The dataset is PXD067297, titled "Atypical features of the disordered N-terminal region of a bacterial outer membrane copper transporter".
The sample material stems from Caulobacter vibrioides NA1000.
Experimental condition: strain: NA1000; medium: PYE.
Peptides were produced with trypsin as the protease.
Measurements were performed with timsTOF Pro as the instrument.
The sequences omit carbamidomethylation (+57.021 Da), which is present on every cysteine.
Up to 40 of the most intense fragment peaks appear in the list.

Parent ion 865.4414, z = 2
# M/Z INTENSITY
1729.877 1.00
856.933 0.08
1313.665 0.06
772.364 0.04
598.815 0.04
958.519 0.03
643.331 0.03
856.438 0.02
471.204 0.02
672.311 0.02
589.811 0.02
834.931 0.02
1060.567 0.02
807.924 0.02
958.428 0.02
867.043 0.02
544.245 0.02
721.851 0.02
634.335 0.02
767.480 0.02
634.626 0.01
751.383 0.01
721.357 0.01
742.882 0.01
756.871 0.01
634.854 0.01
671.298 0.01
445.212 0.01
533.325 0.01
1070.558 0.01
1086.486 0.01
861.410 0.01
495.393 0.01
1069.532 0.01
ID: DLFSAHTADQLIEAAK (very strong)
Mods: none
Monoisotopic mass: 1728.8683 Da
Error: -0.0 ppm
Intensity explained: 81%
Backbone bonds with an ion: 9 of 15
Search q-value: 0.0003
Protein match: 2-dehydro-3-deoxygluconokinase (CCNA_01110, A0A0H3C5K3)
Position in protein: 112-127
Precursor neutral mass: 1728.868 Da
Residues the ladder does not order: F3-S4, H6-T7, A8-D9, L11-E13, A15-K16
Fragment assignments:
- y(9), 958.52
- y(11)++, 598.82
- y(12)++, 634.34
- y(14)++, 751.38
- y(15)++, 807.92
- b(7), 772.36
- b(9), 958.43
- b(10), 1086.49
- b(13)++, 721.36
- b(14)++, 756.87
- y(11)-H2O++, 589.81
- y(14)-NH3++, 742.88
- b(4)-H2O, 445.21
- precursor-H2O++, 856.44
- precursor-NH3++, 856.93
- precursor, 1729.88